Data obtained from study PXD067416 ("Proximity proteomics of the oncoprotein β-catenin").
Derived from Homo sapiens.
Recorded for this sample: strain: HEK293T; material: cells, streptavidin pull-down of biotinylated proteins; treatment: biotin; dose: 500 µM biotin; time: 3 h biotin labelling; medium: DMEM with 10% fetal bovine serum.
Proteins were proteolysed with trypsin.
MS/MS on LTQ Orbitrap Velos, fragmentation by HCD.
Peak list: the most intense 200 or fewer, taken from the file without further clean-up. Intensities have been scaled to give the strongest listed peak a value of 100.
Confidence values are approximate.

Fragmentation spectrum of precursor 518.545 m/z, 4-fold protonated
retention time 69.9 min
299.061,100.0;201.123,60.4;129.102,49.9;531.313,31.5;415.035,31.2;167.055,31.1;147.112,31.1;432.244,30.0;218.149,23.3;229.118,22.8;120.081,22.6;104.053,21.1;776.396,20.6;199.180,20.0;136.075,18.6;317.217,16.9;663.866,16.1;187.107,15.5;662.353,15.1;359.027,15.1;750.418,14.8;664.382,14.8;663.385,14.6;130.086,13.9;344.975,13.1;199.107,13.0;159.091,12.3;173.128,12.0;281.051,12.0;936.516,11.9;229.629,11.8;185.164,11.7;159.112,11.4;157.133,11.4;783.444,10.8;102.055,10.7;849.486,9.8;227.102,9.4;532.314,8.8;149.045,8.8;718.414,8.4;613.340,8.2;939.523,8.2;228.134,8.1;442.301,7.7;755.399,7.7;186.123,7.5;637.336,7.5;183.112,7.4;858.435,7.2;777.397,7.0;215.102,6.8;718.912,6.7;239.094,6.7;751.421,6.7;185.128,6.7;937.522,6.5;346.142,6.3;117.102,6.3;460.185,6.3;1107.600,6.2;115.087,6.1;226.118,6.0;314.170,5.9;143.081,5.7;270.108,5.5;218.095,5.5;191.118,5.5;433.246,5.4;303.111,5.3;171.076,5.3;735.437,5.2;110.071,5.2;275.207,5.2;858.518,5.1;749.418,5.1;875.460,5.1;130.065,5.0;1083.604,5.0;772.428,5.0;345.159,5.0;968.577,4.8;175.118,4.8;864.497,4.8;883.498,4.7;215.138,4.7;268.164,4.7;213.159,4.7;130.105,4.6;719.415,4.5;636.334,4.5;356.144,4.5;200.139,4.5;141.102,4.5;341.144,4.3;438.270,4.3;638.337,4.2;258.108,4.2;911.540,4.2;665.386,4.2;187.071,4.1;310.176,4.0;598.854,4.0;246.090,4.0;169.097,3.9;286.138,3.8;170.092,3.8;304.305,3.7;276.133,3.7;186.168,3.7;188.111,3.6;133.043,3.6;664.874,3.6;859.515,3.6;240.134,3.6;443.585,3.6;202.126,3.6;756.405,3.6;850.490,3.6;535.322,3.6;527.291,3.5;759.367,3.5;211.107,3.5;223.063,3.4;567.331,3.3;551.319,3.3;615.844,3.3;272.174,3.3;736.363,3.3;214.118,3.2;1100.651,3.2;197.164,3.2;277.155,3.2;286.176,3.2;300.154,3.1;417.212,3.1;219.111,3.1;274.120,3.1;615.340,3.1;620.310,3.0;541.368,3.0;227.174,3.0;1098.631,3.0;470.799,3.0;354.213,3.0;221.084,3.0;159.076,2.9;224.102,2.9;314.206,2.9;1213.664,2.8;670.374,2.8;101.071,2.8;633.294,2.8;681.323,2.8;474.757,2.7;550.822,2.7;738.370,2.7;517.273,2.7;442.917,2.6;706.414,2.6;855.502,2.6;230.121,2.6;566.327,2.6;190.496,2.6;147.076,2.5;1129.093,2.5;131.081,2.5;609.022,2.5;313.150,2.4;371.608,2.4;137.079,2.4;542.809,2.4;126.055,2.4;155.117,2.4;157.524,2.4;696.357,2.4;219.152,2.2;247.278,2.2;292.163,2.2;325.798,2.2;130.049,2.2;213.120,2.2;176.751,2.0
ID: VEGKGNGIKTVIVNMVDVAK, firm, 99%
Chemical formula: C90H159N25O28S
Calculated mass: 2070.1507 Da
Matched intensity: 35%
Backbone bonds with an ion: 13 of 19
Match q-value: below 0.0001
Protein match: Eukaryotic translation initiation factor 5 (EIF5, P55010)
Neutral mass: 2070.151 Da
Explained peaks: 147.11: y1, 218.15: y2, 317.22: y3, 159.11: y3++, 432.24: y4, 531.31: y5, 662.35: y6, 776.40: y7, 875.46: y8, 229.12: b2, 286.14: b3, 755.40: b8, 883.50: b9, 1083.60: b11, 598.85: b12++, 129.10: y1-H2O, 130.09: y1-NH3, 200.14: y2-H2O, 759.37: y7-NH3, 858.44: y8-NH3, 706.41: y13-H2O++, 211.11: b2-H2O, 199.11: b4-NH3++, 313.15: b7-NH3++, 738.37: b8-NH3, 201.12: a2, 855.50: a9, 314.17: VDV internal, 314.21: TVI internal, 345.16: VNM internal, 346.14: MVD internal, 442.30: IKTV internal, 460.19: NMVD internal, 102.06: Imm-E, 104.05: Imm-M, 202.13: a2 M+1, 219.15: y2 M+1, 230.12: b2 M+1, 433.25: y4 M+1, 532.31: y5 M+1, 756.41: b8 M+1, 777.40: y7 M+1